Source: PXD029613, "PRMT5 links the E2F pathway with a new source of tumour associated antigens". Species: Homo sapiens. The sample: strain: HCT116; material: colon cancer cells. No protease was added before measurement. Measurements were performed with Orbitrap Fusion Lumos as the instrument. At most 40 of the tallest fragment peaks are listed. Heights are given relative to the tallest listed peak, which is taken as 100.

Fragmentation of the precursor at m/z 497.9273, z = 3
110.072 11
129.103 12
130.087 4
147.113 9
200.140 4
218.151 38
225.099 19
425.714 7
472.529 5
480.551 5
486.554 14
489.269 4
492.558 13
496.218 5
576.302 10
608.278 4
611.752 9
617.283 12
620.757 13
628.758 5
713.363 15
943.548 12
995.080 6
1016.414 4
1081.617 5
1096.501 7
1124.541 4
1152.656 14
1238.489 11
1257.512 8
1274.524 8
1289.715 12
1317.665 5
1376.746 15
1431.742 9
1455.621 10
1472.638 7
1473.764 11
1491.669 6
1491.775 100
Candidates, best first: {"DSHAKRHHGYKR": 0.90}
Modified residues: none | Explained intensity: 34% | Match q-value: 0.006 | Protein's organism: Homo sapiens | Order not shown by the fragments: K5-K11
Annotated peaks:
p+	1491.775
y11+	1376.746
y9+	1152.656
y10+	1289.715
imm. H	110.072
b11+	1317.665
y8+	1081.617